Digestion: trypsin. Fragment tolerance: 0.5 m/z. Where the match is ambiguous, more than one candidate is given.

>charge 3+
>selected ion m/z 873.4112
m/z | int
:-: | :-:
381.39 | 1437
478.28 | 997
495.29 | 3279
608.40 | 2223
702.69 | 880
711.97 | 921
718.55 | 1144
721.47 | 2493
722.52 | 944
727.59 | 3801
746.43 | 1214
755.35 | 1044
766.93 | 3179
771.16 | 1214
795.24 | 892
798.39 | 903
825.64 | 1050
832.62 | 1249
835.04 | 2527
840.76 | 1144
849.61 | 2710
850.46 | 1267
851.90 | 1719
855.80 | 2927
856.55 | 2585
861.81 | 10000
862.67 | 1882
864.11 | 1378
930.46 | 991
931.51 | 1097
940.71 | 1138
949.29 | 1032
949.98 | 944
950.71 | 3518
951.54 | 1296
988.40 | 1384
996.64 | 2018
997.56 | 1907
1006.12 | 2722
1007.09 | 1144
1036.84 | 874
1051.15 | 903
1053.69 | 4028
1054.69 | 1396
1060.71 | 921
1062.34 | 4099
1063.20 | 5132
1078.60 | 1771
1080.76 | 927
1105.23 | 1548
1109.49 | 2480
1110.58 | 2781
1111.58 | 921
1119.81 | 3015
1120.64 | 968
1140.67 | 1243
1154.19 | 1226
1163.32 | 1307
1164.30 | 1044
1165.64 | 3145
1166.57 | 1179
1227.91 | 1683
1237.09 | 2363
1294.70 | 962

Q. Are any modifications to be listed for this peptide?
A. No reportable modification.

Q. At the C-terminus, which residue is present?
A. K, lysine.

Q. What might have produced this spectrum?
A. YDRESTDEISQESQTQLLNSFK 0.99

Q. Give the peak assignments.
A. 1062.34 b18++, 1053.69 b18-H2O++, 727.59 b12++, 950.71 y8+, 495.29 y4+, 1165.64 y10+, 1119.81 b19++, 1110.58 b19-H2O++, 1006.12 b17++, 849.61 y7+, 835.04 b14++, 721.47 y6+, 1109.49 b9+, 608.40 y5+, 1078.60 y9+, 381.39 y3+, 1163.32 b20++, 951.54 y8+ iso1, 850.46 y7+ iso1, 1154.19 b20-H2O++, 771.16 b13++, 1166.57 y10+ iso1, 755.35 y13++, 478.28 y4-NH3+, 1294.70 y11+, 722.52 y6+ iso1, 711.97 y12++

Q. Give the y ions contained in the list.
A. y3, y4, y5, y6, y7, y8, y9, y10, y11, y12 and y13.